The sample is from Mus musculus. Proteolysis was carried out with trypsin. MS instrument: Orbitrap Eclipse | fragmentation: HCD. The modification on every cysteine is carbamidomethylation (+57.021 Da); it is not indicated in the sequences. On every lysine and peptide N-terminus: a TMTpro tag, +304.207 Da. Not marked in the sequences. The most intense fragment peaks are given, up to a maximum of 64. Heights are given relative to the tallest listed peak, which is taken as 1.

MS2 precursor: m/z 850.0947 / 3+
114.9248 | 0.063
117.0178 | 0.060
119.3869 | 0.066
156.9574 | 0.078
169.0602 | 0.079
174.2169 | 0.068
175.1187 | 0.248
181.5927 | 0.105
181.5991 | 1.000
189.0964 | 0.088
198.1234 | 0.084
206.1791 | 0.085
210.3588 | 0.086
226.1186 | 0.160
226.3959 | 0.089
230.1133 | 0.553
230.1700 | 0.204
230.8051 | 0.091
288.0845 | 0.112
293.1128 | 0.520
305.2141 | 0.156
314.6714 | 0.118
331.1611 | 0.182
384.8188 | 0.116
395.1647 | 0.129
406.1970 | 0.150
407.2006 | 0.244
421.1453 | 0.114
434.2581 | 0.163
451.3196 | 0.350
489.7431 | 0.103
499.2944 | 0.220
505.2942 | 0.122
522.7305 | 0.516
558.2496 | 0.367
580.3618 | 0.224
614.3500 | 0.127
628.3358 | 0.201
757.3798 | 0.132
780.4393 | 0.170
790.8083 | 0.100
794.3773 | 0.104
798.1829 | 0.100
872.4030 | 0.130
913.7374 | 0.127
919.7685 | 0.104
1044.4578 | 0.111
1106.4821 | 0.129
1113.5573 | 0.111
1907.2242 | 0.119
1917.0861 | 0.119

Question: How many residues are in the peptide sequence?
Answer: The peptide is 18 residues long.

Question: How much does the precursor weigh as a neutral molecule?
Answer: The value is 2547.262 Da, the product of (m/z − 1.00728) and 3.

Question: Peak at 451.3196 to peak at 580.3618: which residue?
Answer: gap=129.0422; residue=glutamate (E); residue mass=129.0426

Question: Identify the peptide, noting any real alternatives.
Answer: GHEEN(deam)GDAVTEPQVAEEK (0.99)

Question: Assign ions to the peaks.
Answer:
* 288.0845 = int N(deam)GD
* 305.2141 = intact tag
* 314.6714 = b3++
* 451.3196 = y1
* 499.2944 = b2
* 522.7305 = b7++
* 558.2496 = b8++
* 580.3618 = y2
* 628.3358 = b3
* 757.3798 = b4
* 780.4393 = y4
* 872.4030 = b5
* 1044.4578 = b7